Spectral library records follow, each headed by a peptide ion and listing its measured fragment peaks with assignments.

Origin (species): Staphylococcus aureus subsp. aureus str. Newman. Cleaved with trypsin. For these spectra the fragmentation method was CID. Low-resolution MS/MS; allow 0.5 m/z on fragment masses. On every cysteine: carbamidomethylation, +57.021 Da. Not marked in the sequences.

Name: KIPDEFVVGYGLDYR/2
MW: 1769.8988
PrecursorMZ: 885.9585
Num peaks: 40
338.21 29 y2
588.21 22
623.33 28 y5
687.41 14
765.57 89 y13^2
775.01 21
786.55 21 y6
803.89 23
822.05 40 y14^2
829.48 22 b7
842.78 15
843.46 75 y7
844.54 14 y7 iso1
859.74 80
867.66 31
868.72 35
873.76 19
876.71 19
928.64 26 b8
934.66 22
942.55 56 y8
943.56 15 y8 iso1
998.46 23
1033.95 25
1034.73 30
1041.61 19 y9
1056.79 14
1069.30 17
1070.47 21
1098.28 79
1148.57 61 b10
1149.34 67
1162.02 22
1188.67 20 y10
1192.53 14
1206.06 16
1317.83 27 y11
1433.78 55 b13
1529.90 100 y13
1530.81 37 y13 iso1
Confidence in the match: high, 99%

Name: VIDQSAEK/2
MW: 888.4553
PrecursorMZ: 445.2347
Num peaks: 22
185.14 20 a2
213.12 16 b2
282.30 1
328.23 3 b3
341.01 5
369.33 1
395.70 2
422.41 1
428.17 3
429.11 22
430.10 1
434.20 2
436.09 11 precursor-H2O^2
436.82 3
511.78 1
562.31 4 y5
585.14 1
660.36 1
677.31 100 y6
678.04 4
743.47 2 b7
790.46 5 y7
Confidence in the match: high, 99%

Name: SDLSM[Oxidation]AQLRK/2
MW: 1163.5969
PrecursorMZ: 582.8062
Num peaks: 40
376.24 2
393.34 3
416.31 4 y3
425.10 5
425.76 3
449.75 14
450.38 4
451.25 5
460.35 3
472.72 2
481.91 30 y8^2
509.59 4
530.15 6
539.41 4
541.63 3
542.37 3
544.38 3 y4
547.73 4
550.94 100
551.95 3
563.34 8
564.47 4
565.38 4
568.18 3
573.20 4
573.98 16 precursor-H2O^2
615.43 6 y5
616.49 2 y5 iso1
691.49 4
698.44 3
710.40 2
759.82 7
762.51 3 y6
785.52 2
790.59 3
849.57 5 y7
850.50 2 y7 iso1
919.67 3
1018.58 2 b9
1036.57 2
Confidence in the match: high, 99%